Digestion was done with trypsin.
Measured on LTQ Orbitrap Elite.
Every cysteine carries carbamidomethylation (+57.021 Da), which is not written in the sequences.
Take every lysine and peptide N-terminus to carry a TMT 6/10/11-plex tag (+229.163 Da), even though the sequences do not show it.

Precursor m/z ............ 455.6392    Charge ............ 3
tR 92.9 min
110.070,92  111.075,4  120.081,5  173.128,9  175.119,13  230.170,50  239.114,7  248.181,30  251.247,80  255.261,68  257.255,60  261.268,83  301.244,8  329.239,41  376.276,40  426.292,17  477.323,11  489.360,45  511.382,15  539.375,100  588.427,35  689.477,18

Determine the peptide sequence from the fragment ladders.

Precursor neutral mass is 1363.896 Da (m/z 455.6392, charge state 3+).

y series, read from the C-terminus, beginning at water plus a proton (19.018):
y1 376.276: +357.258 = K(+229.16)
y2 489.360: +113.084 = L/I
y3 588.427: +99.067 = V
y4 689.477: +101.050 = T
Whole peptide (MH+) minus the last y ion: 675.43 = a gap of unknown composition

b ions, from the N-terminus, starting at a proton (1.007):
b1 329.239: +328.232 = V with the terminal +229.16
b2 426.292: +97.053 = P
b3 539.375: +113.083 = L/I

The complement of y 689.477 lies 137.06 from b 539.375: H

The matching sequence is VPLHTVIK, which has a calculated mass of 1363.896 Da. The mass differences alone cannot distinguish L from I.

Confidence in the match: very high, 99%
Annotated peaks: 539.375 b3; 110.070 imm(H); 230.170 cleaved tag; 489.360 y2; 329.239 b1; 376.276 y1; 588.427 y3; 689.477 y4; 426.292 b2; 511.382 a3; 301.244 a1; 239.114 internal-HT; 111.075 imm(H) iso1